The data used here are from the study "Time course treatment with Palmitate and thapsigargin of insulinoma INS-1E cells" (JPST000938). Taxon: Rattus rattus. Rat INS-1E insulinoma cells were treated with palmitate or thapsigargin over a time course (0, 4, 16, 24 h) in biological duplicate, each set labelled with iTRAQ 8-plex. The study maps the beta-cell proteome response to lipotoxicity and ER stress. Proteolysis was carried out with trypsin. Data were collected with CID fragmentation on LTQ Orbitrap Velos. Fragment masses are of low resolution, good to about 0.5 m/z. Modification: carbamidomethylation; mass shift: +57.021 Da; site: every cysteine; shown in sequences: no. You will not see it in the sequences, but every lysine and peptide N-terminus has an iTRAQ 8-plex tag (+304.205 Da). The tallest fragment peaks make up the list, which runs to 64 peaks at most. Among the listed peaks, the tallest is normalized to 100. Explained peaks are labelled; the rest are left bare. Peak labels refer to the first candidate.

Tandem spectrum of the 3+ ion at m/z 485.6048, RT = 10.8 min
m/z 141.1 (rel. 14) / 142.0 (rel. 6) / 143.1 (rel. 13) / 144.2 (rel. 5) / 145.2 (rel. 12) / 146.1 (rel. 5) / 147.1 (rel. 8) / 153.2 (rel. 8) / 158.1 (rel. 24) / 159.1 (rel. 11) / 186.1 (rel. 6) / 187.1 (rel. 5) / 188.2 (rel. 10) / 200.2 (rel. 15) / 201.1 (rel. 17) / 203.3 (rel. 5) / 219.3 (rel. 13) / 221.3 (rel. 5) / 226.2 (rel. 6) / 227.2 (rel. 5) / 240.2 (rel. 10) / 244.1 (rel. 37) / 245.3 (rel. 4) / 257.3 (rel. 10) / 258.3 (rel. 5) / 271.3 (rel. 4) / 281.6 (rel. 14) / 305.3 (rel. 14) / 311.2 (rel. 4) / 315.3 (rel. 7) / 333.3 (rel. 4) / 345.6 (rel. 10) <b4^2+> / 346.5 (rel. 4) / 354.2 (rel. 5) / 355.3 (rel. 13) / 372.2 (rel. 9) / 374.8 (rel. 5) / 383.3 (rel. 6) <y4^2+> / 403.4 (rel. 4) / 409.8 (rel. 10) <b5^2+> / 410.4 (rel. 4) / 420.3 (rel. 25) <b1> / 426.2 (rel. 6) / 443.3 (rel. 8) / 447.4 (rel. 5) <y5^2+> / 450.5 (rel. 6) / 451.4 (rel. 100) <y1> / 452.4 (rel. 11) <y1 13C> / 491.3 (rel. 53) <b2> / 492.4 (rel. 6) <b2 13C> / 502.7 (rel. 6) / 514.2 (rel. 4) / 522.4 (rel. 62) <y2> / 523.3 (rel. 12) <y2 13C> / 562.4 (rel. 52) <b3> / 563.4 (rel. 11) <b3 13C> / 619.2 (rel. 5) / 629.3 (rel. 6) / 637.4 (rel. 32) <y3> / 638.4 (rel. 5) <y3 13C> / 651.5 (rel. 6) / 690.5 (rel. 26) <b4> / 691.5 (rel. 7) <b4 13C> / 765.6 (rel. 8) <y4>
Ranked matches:
1. DAAQQDAK (99%)
Mods: only the fixed ones
Elemental formula: C47[13C]14H103N17[15N]2O21
Calculated monoisotopic mass: 1453.7986 Da